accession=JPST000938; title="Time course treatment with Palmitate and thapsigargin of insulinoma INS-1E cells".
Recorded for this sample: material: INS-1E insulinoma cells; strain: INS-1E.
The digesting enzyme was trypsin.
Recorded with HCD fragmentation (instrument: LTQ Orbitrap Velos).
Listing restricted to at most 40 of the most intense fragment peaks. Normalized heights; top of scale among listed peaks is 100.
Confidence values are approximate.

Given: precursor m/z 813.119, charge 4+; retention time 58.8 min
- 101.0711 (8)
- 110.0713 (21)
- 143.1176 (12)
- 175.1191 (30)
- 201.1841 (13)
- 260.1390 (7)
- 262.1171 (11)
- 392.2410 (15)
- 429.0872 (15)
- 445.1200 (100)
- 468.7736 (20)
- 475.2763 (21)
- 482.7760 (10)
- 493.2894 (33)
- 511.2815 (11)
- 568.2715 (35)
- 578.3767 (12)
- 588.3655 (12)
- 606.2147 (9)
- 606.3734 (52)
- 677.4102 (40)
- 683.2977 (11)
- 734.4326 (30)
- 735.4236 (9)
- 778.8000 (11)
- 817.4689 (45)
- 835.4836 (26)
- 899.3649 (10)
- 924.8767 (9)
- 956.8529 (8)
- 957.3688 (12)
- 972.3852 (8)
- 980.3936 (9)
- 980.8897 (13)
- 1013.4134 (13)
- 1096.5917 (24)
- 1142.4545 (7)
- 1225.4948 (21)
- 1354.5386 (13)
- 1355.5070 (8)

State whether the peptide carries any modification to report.
Yes. To be listed: an iTRAQ 8-plex tag on the N-terminus and oxidation on M18.

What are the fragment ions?
* 175.1191 = y1 +R
* 568.2715 = y4 +TYE
* 683.2977 = y5 +D
* 899.3649 = y7 +SE
* 1013.4134 = y8 +N
* 1142.4545 = y9 +E
* 956.8529 = y16++
* 392.2410 = b1 +[+304.2054]-S
* 493.2894 = b2 +T
* 606.3734 = b3 +L
* 677.4102 = b4 +A
* 734.4326 = b5 +G
* 835.4836 = b6 +T
* 1096.5917 = b9 +FGG
* 1225.4948 = y10-CH4SO
* 1354.5386 = y11-CH4SO
* 475.2763 = b2-H2O
* 588.3655 = b3-H2O
* 817.4689 = b6-H2O
* 578.3767 = a3
* 262.1171 = internal FGG
* 101.0711 = imm. Q
* 110.0713 = imm. H
* 735.4236 = b5 isotope
* 957.3688 = y16++ isotope

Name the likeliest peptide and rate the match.
1) [+304.2054]-STLAGTFGGLQGDNAHEM[+15.9949]ENSEDTYER (prob. 99%)

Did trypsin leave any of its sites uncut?
There are none.

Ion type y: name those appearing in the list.
y1, y4, y5, y7, y8, y9 and y16.

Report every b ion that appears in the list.
b1, b2, b3, b4, b5, b6 and b9.